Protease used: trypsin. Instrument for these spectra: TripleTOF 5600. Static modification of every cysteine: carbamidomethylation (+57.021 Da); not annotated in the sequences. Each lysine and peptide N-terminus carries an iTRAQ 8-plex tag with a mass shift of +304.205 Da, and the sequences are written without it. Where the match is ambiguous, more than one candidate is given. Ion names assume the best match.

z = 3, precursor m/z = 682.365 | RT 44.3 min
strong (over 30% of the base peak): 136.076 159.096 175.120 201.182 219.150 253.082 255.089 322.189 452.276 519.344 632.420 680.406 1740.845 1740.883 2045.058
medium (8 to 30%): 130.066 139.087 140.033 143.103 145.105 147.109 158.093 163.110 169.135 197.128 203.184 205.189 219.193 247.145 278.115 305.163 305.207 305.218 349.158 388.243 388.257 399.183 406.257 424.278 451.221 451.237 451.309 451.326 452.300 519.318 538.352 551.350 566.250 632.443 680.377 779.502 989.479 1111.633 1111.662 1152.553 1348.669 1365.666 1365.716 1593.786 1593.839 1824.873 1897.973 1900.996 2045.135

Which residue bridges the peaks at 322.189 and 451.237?
Here the gap is 129.048, a match for glutamate (E) with its residue mass of 129.043.

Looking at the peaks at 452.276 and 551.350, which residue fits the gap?
Here the gap is 99.074, a match for valine (V) with its residue mass of 99.068.

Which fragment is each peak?
y1 +R at 175.120; y2 +F at 322.189; y3 +E at 451.237; y4 +D at 566.250; y11 at 1365.716; y13 +VE at 1593.786; b1 +F at 452.276; b2 +V at 551.350; y1-17 at 158.093; y2-17 at 305.163; y8-17 at 989.479; y9-17 at 1152.553; y11-17 at 1348.669; immonium Y at 136.076

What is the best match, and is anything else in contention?
  FVEPVYNAVRDEFR (near certain, 99%)

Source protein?
Peptidase A1 domain-containing protein (Ahy_A07g033407, A0A445C9G1), residues 324 to 337.

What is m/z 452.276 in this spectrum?
m/z 452.276 represents b1, namely the first residue (F), charge 1+.

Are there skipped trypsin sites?
1, C-terminal to R10.

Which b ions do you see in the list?
b1 and b2.